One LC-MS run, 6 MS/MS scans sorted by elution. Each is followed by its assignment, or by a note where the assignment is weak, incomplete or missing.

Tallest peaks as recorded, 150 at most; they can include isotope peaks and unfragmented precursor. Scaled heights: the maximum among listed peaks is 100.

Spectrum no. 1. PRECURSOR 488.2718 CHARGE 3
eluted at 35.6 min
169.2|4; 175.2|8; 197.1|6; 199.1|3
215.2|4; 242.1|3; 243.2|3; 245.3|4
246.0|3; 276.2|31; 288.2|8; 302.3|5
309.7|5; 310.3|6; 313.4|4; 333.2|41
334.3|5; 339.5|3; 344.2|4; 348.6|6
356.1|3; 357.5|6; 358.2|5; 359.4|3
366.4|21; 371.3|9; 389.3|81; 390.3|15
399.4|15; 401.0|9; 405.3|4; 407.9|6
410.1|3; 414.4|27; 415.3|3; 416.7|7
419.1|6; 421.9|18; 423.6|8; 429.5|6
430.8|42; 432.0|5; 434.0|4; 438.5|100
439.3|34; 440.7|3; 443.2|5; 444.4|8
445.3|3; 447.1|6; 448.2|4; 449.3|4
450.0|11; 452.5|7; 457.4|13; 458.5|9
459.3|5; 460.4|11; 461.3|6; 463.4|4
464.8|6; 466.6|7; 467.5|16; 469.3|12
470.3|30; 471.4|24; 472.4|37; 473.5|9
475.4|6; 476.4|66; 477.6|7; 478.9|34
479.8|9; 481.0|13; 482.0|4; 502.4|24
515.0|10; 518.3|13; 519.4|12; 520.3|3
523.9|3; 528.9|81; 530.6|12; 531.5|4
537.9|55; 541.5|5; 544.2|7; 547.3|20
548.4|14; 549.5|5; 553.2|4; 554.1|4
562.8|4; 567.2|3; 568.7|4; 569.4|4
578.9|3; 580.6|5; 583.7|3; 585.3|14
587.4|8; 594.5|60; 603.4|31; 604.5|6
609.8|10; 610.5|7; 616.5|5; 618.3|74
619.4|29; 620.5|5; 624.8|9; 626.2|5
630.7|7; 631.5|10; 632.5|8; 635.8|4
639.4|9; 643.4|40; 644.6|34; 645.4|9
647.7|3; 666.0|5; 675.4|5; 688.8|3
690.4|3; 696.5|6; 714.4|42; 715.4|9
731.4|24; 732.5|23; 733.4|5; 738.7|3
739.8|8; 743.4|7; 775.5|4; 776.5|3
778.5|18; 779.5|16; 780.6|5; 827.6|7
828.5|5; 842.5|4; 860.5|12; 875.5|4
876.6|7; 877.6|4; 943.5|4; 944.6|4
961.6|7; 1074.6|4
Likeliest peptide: RFN[Deamidated]GAALETLLTR
ID confidence: fairly high, 90%
Modifications: deamidation on N3
Calculated monoisotopic mass: 1461.7940 Da
Protein: Protein translocase subunit SecA 1 (secA1, P9WGP5)
Position in protein: 593-605
Taxon: Mycobacterium tuberculosis
Precursor neutral mass: 1461.794 Da
Matched peaks:
175.2: y1+
276.2: y2+
366.4: b7++
371.3: y3-H2O+
389.3: y3+
390.3: y3+ M+1
421.9: b8-H2O++
430.8: b8++
450.0: y8-H2O++
472.4: b9-H2O++
502.4: y4+
528.9: b10-H2O++
537.9: b10++
547.3: b5+
585.3: b11-H2O++ or y5-H2O+
594.5: b11++
603.4: y5+
604.5: y5+ M+1
618.3: b6+
619.4: b6+ M+1
731.4: b7+
860.5: b8+
961.6: b9+
1074.6: b10+

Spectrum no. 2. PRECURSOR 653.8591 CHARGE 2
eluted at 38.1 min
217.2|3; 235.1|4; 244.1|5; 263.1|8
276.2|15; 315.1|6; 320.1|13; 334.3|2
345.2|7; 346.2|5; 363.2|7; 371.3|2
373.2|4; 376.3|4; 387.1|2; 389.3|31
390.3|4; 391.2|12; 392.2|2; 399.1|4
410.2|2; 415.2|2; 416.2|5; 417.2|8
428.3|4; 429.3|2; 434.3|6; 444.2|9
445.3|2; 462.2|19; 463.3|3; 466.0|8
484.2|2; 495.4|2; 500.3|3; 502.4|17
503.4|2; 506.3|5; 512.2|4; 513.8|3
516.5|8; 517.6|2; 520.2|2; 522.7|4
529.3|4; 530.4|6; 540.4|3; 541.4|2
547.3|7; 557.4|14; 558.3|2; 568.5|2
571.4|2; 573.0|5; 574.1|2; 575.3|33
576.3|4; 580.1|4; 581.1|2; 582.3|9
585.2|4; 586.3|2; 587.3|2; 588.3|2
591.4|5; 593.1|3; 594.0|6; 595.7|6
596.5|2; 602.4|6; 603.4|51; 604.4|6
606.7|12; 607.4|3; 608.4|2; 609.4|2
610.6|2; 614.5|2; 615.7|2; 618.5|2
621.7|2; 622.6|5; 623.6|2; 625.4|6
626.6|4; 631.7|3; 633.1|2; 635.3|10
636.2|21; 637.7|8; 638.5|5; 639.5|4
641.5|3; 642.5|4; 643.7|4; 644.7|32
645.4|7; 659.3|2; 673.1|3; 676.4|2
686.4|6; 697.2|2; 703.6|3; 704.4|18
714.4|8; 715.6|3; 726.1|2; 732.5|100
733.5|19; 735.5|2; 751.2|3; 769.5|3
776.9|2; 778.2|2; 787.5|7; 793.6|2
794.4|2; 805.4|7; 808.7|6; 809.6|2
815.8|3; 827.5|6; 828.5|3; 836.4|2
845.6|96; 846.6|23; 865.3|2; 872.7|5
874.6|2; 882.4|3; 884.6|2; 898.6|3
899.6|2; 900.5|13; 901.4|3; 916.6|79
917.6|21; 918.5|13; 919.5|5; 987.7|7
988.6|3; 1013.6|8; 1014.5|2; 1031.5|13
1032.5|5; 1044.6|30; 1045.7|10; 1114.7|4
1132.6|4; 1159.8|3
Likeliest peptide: FN[Deamidated]GAALETLLTR
ID confidence: high, 98%
Modifications: deamidation on N2
Calculated monoisotopic mass: 1305.6929 Da
Protein: Protein translocase subunit SecA 1 (secA1, P9WGP5)
Position in protein: 594-605
Taxon: Mycobacterium tuberculosis
Precursor neutral mass: 1305.704 Da
Matched peaks:
263.1: b2+
276.2: y2+
320.1: b3+
363.2: a4+
371.3: y3-H2O+
373.2: b4-H2O+
389.3: y3+
390.3: y3+ M+1
391.2: b4+
392.2: b4+ M+1
434.3: a5+
444.2: b5-H2O+
462.2: b5+
463.3: b5+ M+1
502.4: y4+
503.4: y4+ M+1
557.4: b6-H2O+
575.3: b6+
576.3: b6+ M+1
603.4: y5+
604.4: y5+ M+1
644.7: precursor-H2O++
686.4: b7-H2O+
704.4: b7+
714.4: y6-H2O+
715.6: y6-H2O+ M+1
732.5: y6+
733.5: y6+ M+1
787.5: b8-H2O+
805.4: b8+
827.5: y7-H2O+
845.6: y7+
846.6: y7+ M+1
898.6: y8-H2O+
900.5: b9-H2O+
916.6: y8+
917.6: y8+ M+1
918.5: b9+
919.5: b9+ M+1
987.7: y9+
988.6: y9+ M+1
1013.6: b10-H2O+
1031.5: b10+
1032.5: b10+ M+1
1044.6: y10+
1045.7: y10+ M+1
1114.7: b11-H2O+
1132.6: b11+

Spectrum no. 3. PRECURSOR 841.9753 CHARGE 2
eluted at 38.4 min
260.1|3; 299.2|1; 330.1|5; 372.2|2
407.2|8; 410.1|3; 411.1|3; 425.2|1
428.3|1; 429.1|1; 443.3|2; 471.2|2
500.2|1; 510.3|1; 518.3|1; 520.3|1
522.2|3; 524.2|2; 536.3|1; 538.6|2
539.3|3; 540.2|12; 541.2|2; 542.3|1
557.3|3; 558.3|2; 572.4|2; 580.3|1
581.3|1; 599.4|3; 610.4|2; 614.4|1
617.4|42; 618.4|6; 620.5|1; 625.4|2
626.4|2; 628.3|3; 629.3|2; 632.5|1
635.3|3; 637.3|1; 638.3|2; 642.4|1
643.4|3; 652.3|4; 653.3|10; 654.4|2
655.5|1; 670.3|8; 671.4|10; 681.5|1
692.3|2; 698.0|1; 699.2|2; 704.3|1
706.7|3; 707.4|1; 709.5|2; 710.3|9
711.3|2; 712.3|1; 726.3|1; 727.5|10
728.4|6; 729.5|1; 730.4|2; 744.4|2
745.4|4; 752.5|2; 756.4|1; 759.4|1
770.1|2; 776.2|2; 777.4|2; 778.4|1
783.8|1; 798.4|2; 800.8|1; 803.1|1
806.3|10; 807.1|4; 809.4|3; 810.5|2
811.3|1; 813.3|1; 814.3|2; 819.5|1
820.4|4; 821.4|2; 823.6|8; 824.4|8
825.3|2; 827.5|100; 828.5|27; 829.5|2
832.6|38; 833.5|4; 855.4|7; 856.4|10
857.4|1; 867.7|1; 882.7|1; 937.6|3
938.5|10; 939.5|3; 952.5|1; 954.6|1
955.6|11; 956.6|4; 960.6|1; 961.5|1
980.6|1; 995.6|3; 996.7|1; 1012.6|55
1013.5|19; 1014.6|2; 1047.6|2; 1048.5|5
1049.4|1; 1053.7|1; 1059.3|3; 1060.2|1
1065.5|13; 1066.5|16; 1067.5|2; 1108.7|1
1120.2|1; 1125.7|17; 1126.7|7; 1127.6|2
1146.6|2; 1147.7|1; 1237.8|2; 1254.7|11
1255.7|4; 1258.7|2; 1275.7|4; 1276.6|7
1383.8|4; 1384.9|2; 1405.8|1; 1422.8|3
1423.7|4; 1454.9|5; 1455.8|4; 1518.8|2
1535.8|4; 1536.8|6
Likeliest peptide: QVAEELGQPLPLFIK picked at isotope +1
ID confidence: medium, 65%
Could also be: Q[Deamidated]VAEELGQPLPLFIK (very low, 25%)
Deamidation and a 13C precursor both add about 1 Da.
Protein: Galactofuranosyltransferase GlfT2 (glfT2, O53585)
Position in protein: 355-369
Taxon: Mycobacterium tuberculosis
Precursor neutral mass: 1681.936 Da (M+1 peak)
Matched peaks (top candidate):
260.1: y2+
407.2: y3+
410.1: b4-H2O+
411.1: b4-NH3+
539.3: b5-H2O+
540.2: b5-NH3+
541.2: b5-NH3+ M+1
557.3: b5+
599.4: y5-H2O+
617.4: y5+
618.4: y5+ M+1
652.3: b6-H2O+
653.3: b6-NH3+
654.4: b6-NH3+ M+1
670.3: b6+
710.3: b7-NH3+
711.3: b7-NH3+ M+1
827.5: y7+
828.5: y7+ M+1
832.6: precursor-H2O++
855.4: b8+
937.6: y8-H2O+
938.5: y8-NH3+
939.5: y8-NH3+ M+1
955.6: y8+
956.6: y8+ M+1
995.6: y9-NH3+
996.7: y9-NH3+ M+1
1012.6: y9+
1013.5: y9+ M+1
1047.6: b10-H2O+
1048.5: b10-NH3+
1049.4: b10-NH3+ M+1
1065.5: b10+
1125.7: y10+
1126.7: y10+ M+1
1254.7: y11+
1255.7: y11+ M+1
1275.7: b12+
1383.8: y12+
1384.9: y12+ M+1
1422.8: b13+
1454.9: y13+
1455.8: y13+ M+1
1536.8: y14-NH3+

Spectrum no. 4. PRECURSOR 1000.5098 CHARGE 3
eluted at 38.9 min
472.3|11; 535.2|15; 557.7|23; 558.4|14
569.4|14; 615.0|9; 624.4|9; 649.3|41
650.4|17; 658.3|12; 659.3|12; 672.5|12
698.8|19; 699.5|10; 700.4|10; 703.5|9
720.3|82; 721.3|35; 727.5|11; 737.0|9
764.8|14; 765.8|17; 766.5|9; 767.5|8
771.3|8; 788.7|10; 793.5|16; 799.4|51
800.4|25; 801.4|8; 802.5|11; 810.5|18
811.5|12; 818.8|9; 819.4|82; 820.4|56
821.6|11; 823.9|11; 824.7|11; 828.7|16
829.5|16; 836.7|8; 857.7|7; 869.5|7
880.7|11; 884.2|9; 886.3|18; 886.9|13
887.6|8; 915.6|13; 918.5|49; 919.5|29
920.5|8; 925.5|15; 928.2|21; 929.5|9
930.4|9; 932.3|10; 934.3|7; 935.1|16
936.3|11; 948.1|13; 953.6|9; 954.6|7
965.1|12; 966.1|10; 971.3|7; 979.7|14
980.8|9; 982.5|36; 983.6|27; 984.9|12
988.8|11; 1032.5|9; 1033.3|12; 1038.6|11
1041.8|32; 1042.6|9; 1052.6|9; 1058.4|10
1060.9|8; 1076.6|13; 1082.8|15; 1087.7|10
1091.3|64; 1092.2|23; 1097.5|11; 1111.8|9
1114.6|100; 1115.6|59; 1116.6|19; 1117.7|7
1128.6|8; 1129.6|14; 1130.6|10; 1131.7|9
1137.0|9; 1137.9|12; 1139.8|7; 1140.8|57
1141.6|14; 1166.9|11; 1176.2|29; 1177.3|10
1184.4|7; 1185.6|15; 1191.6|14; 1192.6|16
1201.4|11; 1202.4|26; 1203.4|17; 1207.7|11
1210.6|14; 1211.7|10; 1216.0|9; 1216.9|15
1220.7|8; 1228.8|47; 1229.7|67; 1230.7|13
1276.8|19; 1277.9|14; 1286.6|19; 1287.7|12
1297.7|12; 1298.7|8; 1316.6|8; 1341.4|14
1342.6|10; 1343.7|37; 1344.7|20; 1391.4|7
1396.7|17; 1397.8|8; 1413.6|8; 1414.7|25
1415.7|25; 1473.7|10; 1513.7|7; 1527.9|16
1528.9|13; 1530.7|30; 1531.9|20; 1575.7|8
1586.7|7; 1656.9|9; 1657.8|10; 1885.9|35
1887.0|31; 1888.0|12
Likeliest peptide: AVGIDLGTTN[Deamidated]SVVSVLEGGDPVVVANSEGSR
ID confidence: fairly high, 85%
Modifications: deamidation on N10
Calculated monoisotopic mass: 2998.5095 Da
Protein: Chaperone protein DnaK (dnaK, P9WMJ9)
Position in protein: 4-34
Taxon: Mycobacterium tuberculosis
Precursor neutral mass: 2998.508 Da
Matched peaks:
535.2: y5+
569.4: b6+
649.3: y6+
650.4: y6+ M+1
672.5: y14++
720.3: y7+
721.3: y7+ M+1
727.5: b8+
737.0: y15++
793.5: y16++
819.4: y8+
820.4: y8+ M+1
857.7: b18++
886.3: b19++ or y18++
918.5: y9+
919.5: y9+ M+1
1041.8: b22++
1091.3: b23++
1114.6: y11+
1115.6: y11+ M+1
1129.6: b12+
1130.6: b12+ M+1
1137.0: y23++
1140.8: b24++
1176.2: b25++
1210.6: b13-H2O+
1211.7: b13-H2O+ M+1
1228.8: b13+
1229.7: y12+
1230.7: y12+ M+1
1276.8: b27++
1286.6: y13+
1287.7: y13+ M+1
1297.7: b14-H2O+
1341.4: b28++
1343.7: y14+
1344.7: y14+ M+1
1396.7: b15-H2O+
1397.8: b15-H2O+ M+1
1414.7: b15+
1415.7: b15+ M+1
1527.9: b16+
1528.9: b16+ M+1
1656.9: b17+
1657.8: b17+ M+1
1885.9: b20+
1887.0: b20+ M+1

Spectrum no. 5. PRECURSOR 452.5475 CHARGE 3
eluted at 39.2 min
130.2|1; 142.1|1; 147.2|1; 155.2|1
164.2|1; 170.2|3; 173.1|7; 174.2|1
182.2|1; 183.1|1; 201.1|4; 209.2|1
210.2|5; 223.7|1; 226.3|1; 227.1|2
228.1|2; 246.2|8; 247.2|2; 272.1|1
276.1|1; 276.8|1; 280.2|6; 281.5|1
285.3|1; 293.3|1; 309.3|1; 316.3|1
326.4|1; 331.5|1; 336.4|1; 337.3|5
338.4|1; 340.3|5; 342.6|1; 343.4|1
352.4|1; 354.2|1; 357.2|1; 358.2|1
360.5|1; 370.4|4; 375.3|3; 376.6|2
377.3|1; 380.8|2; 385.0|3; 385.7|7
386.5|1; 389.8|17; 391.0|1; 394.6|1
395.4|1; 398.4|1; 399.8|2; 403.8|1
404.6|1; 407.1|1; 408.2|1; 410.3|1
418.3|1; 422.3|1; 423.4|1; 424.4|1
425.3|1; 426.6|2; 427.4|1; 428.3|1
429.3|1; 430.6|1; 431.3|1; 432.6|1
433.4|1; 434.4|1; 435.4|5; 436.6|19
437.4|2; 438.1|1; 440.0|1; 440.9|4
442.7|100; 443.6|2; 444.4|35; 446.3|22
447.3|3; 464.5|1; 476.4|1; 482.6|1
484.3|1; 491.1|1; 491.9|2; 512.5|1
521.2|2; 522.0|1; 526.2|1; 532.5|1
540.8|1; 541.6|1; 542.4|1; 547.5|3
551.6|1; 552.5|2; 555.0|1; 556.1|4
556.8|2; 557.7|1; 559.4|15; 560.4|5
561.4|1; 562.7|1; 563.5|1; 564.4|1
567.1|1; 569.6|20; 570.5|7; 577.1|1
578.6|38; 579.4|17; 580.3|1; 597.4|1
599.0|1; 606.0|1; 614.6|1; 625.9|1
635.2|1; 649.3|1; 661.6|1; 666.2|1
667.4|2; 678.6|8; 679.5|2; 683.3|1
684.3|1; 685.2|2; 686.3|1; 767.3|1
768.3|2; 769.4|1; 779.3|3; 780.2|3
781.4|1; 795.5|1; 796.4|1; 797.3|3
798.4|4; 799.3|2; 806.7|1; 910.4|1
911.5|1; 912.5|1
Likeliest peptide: SLDLDSIIAEVK plus an iron(III) ion in place of three protons (+52.911 Da), site not determined
ID confidence: fairly high, 90%
Protein: Keratin, type II cytoskeletal 1 (KRT1, P04264)
Position in protein: 344-355
Taxon: Homo sapiens
Precursor neutral mass: 1354.621 Da
Matched peaks:
173.1: a2+
201.1: b2+
246.2: y2+
280.2: y5++
375.3: y3+
446.3: y4+
447.3: y4+ M+1
559.4: y5+
560.4: y5+ M+1
569.6: y10-H2O++ or y10-NH3++
578.6: y10++
779.3: b7-H2O+
797.3: b7+

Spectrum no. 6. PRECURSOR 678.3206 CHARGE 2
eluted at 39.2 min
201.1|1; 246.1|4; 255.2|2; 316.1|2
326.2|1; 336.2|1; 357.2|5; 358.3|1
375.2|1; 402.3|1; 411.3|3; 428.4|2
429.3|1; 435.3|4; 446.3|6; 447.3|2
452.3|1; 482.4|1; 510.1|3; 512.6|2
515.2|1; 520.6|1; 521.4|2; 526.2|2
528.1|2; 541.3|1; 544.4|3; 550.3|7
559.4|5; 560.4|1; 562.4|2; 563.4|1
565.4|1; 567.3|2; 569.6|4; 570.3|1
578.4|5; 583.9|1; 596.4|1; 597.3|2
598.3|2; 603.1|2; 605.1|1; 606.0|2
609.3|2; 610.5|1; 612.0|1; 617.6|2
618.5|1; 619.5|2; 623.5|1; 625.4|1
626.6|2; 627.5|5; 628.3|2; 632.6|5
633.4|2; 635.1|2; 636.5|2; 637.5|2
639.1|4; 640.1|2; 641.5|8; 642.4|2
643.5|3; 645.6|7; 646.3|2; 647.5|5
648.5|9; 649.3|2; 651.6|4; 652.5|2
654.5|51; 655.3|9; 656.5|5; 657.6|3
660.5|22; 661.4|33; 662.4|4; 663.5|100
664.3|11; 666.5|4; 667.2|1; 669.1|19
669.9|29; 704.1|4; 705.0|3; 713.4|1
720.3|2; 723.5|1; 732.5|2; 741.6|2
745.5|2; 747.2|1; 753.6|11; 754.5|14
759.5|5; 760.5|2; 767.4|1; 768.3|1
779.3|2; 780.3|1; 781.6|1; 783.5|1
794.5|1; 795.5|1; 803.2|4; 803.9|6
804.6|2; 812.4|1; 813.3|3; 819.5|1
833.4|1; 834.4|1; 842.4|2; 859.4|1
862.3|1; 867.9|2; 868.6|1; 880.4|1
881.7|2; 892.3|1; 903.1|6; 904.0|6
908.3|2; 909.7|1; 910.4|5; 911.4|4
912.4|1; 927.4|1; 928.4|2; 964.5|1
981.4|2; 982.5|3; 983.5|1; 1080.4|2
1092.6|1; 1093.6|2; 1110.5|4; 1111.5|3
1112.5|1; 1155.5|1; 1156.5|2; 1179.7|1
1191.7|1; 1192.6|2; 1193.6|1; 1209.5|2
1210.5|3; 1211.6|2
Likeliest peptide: SLDLDSIIAEVK with an iron(III) ion in place of three protons (+52.911 Da) (unlocalised)
ID confidence: fairly high, 90%
Protein: Keratin, type II cytoskeletal 1 (KRT1, P04264)
Position in protein: 344-355
Taxon: Homo sapiens
Precursor neutral mass: 1354.627 Da
Matched peaks:
246.1: y2+
316.1: b3+
357.2: y3-H2O+
358.3: y3-H2O+ M+1
411.3: b4-H2O+
446.3: y4+
447.3: y4+ M+1
559.4: y5+
560.4: y5+ M+1
654.5: y6-H2O+
655.3: y6-H2O+ M+1
669.1: precursor-H2O++
741.6: y7-H2O+
759.5: y7+
760.5: y7+ M+1
981.4: b9+
1110.5: b10+

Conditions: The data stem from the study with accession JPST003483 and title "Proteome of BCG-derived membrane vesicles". This sample is of Mycobacterium tuberculosis variant bovis BCG origin. The proteomes of membrane vesicles (extracellular vesicles) from Mycobacterium bovis BCG were compared between two culture conditions: static culture in Sauton's medium, used for vaccine production, and planktonic culture in Mueller-Hinton II broth. Two samples came from each condition. The sample: strain: BCG; material: membrane vesicles; extract: SDS-PAGE in-gel tryptic digest. For digestion, trypsin was used. Instrument | LTQ Orbitrap Velos Pro. Fragment m/z values are accurate only to about 0.5.